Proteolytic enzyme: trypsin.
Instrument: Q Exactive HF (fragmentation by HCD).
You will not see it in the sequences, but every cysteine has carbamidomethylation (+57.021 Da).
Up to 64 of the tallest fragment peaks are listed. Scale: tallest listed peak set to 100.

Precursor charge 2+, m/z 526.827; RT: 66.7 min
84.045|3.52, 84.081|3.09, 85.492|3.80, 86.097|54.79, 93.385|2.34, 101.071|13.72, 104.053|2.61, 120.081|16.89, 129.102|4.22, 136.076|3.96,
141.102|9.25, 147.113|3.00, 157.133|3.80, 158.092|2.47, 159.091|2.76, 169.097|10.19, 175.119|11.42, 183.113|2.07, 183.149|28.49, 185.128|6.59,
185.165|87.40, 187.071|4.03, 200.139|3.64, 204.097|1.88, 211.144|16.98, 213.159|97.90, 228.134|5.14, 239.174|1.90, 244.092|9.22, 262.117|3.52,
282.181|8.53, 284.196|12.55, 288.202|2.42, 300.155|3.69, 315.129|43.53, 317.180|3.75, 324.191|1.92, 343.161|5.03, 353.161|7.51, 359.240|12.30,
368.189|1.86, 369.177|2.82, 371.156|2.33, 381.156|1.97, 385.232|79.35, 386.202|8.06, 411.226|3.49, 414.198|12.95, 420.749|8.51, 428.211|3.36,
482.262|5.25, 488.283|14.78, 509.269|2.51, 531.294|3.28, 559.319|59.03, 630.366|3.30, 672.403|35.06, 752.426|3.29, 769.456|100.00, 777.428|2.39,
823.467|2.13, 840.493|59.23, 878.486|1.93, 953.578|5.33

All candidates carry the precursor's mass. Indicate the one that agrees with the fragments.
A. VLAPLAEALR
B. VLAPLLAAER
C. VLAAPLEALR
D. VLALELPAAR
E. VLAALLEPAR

Answer: A

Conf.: 0.99
Peak annotations:
- 175.119: y1
- 288.202: y2
- 359.240: y3
- 488.283: y4
- 559.319: y5
- 672.403: y6
- 769.456: y7
- 385.232: y7 2+
- 840.493: y8
- 420.749: y8 2+
- 953.578: y9
- 213.159: b2
- 284.196: b3
- 158.092: y1-NH3
- 752.426: y7-NH3
- 823.467: y8-NH3
- 185.165: a2
- 141.102: internal AP-CO
- 157.133: internal LA-CO
- 169.097: internal AP
- 183.149: internal PL-CO
- 185.128: internal LA
- 211.144: internal PL
- 282.181: internal LAP
- 411.226: internal PLAE
- 482.262: internal PLAEA
- 84.045: imm E-H2O
- 86.097: imm L/I